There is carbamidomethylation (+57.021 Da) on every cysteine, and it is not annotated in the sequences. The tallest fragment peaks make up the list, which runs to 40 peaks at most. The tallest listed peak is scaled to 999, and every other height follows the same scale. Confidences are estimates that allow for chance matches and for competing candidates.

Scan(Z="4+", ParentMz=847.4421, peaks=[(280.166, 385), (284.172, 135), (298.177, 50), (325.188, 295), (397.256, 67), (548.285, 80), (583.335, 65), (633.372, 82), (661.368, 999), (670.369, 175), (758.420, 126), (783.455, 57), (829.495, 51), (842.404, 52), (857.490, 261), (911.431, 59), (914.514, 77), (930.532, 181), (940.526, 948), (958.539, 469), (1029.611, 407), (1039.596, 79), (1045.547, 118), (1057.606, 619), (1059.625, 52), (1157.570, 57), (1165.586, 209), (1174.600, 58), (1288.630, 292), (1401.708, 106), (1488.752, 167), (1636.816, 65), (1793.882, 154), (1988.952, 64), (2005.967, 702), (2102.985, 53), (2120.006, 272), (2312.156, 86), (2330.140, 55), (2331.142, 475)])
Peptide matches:
  RDIYLPVTVPINPDGTFSINEDFLSWIHK (very high, 99%)
Precursor error: +1.4 ppm; Bond coverage: 20 of 28; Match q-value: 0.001
Peak annotations:
  284.17 y2
  397.26 y3
  583.34 y4
  670.37 y5
  783.46 y6
  930.53 y7
  1045.55 y8
  1174.60 y9
  1288.63 y10
  1401.71 y11
  1488.75 y12
  1793.88 y15
  2005.97 y17
  2120.01 y18
  2330.14 y20
  1165.59 y20++
  548.29 b4
  661.37 b5
  758.42 b6
  857.49 b7
  958.54 b8
  1057.61 b9
  1157.57 y9-NH3
  1988.95 y17-NH3
  2102.99 y18-NH3
  2312.16 y20-H2O
  940.53 b8-H2O
  1039.60 b9-H2O
  633.37 a5
  829.50 a7
  1029.61 a9
  280.17 int PVT-H2O
  298.18 int PVT
  325.19 int PIN

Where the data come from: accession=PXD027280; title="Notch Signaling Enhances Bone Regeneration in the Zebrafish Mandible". The sample was sourced from Danio rerio. The study asks how Notch signaling affects bone regeneration after mandibular injury in zebrafish, using pharmacological Notch inhibition and conditional transgenic Notch stimulation. Proteomics of the regenerating mandible tissue was used to examine how Notch shapes the metabolic landscape of the callus. Recorded for this sample: material: regenerating mandible tissue. The peptides come from proteins digested with trypsin. The data come from Q Exactive HF. Note that fragments of known charge are reported as if singly charged.